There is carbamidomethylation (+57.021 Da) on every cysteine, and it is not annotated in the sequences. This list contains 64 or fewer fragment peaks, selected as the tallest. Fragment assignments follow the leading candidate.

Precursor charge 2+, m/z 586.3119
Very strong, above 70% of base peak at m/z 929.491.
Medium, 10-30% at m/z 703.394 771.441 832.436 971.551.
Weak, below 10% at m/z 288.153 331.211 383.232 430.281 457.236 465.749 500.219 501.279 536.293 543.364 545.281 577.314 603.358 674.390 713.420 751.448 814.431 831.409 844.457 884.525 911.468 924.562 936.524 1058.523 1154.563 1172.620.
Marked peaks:
331.211 y3 +VGR
430.281 y4 +V
543.364 y5 +I
703.394 y6 +C
832.436 y7 +E
929.491 y8 +P
1058.523 y9 +E
814.431 y7-18
911.468 y8-18
577.314 precursor-18^2
500.219 int(PECI)
Possible peptides:
1. IEPECIVVGR (confidence 99%)
Precursor error: +2.2 ppm
Matched intensity: 69%
Bond coverage: 7 of 9
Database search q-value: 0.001
From protein: Polymer-forming cytoskeletal protein (AM587_10008320, W2NW37)
Species: Phytophthora nicotianae
Precursor neutral mass: 1170.609 Da
Probably co-isolated: SISLPASAVAGAK (2+, m/z 586.34): y8 674.390, y9 771.441, y10 884.525, y11 971.551

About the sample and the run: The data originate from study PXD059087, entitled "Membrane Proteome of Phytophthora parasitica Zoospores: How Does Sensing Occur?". Sample organism: Phytophthora nicotianae. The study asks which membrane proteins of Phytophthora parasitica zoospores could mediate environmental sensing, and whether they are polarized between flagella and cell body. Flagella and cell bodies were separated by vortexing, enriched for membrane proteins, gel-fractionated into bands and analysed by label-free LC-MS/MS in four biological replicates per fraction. Conditions of this sample: material: zoospore flagella membrane fraction; time: zoospore stage; medium: V8 liquid medium, then 2% water agar for 7 days, zoospores released in water; extract: membrane-enriched (Mem-PER), SDS-PAGE gel band in-gel tryptic digest. Enzymatic digestion was performed using trypsin. For these measurements the instrument was timsTOF Pro.